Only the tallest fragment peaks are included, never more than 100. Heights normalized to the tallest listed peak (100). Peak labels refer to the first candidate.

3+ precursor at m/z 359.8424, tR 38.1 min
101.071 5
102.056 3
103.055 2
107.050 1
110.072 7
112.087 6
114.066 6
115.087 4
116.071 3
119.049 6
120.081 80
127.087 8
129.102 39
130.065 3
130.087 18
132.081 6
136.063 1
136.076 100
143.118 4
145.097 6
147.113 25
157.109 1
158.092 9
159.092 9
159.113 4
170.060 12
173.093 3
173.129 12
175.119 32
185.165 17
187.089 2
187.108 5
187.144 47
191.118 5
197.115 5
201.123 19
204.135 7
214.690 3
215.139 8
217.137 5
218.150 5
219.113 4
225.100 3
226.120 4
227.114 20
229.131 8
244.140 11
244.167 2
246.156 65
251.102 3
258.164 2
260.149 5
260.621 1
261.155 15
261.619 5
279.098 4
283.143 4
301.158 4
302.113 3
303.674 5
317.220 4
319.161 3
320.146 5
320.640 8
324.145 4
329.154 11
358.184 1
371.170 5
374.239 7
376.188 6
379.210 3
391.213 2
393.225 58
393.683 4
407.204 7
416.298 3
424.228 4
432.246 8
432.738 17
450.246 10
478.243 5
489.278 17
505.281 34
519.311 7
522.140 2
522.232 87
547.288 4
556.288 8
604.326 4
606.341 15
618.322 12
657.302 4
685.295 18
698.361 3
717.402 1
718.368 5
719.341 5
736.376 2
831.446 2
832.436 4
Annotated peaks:
  112.087 imm. R-NH3
  120.081 imm. F
  136.076 imm. Y
  157.109 y1-H2O
  158.092 y1-NH3
  175.119 y1
  191.118 int(FA-CO)
  197.115 y3(2+)
  219.113 int(FA)
  227.114 b2-NH3
  229.131 y2-NH3
  244.140 b2
  246.156 y2
  251.102 int(YD-CO)
  261.619 b4(2+)
  279.098 int(YD)
  379.210 a3
  393.225 y3
  407.204 b3
  522.232 b4
  556.288 y4
  657.302 a5
  685.295 b5
Likeliest peptide: SRYDYFAR
Assignment confidence: 99%
PTMs: none
Error: +1.3 ppm
Bonds covered: 6 of 7
Measured neutral mass: 1076.505 Da

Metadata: Taxon: Mus musculus. Conditions of this sample: strain: C57BL/10J; extract: SDS lysate, MED FASP LysC and trypsin digest. Digestion was done with trypsin. Fragmentation by HCD; spectra measured on Q Exactive HF.